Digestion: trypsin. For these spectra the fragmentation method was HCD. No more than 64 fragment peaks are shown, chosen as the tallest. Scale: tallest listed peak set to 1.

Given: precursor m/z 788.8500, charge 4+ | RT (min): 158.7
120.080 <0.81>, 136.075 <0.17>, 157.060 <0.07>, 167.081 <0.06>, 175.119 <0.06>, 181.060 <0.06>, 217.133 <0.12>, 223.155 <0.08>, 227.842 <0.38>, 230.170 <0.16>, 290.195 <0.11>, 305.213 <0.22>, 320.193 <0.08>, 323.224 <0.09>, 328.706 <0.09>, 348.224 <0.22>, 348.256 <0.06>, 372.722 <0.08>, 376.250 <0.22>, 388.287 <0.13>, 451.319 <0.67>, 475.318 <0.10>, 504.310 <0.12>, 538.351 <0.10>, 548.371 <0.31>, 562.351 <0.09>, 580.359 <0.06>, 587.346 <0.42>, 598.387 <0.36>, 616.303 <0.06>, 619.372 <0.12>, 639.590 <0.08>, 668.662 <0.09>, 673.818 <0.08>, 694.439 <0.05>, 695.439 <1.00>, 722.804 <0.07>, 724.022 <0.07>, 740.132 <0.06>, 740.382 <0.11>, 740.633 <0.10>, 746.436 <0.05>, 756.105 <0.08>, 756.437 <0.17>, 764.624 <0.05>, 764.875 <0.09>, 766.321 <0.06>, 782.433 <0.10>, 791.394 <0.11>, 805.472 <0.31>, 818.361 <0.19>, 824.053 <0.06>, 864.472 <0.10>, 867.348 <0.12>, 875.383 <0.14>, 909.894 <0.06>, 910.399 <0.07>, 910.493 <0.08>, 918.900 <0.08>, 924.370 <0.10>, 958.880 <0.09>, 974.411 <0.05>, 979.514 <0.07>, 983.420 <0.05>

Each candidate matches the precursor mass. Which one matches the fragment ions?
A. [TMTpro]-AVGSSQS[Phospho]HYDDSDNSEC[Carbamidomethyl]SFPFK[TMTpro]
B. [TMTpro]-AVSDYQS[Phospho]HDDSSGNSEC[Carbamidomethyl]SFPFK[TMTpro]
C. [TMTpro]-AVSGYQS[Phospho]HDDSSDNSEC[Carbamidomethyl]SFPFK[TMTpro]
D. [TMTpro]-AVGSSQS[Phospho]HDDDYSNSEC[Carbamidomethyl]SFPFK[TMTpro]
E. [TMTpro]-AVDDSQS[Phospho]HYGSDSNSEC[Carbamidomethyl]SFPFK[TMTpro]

C

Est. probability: 99%
Ions assigned: 120.08 = imm F, 136.08 = imm Y, 305.21 = intact tag, 348.22 = y3²⁺, 348.26 = a1, 376.25 = b1, 451.32 = y1, 475.32 = b2, 562.35 = b3, 598.39 = y2, 616.30 = b9-H3PO4²⁺, 619.37 = b4, 673.82 = b10-H3PO4²⁺, 695.44 = y3, 722.80 = b10²⁺, 766.32 = b11²⁺, 782.43 = b5, 818.36 = b13-H3PO4²⁺, 867.35 = b13²⁺, 875.38 = b14-H3PO4²⁺, 910.49 = b6, 918.90 = b15-H3PO4²⁺, 924.37 = b14²⁺, 958.88 = b15-H2O²⁺, 979.51 = b7-H3PO4, 983.42 = b16-H3PO4²⁺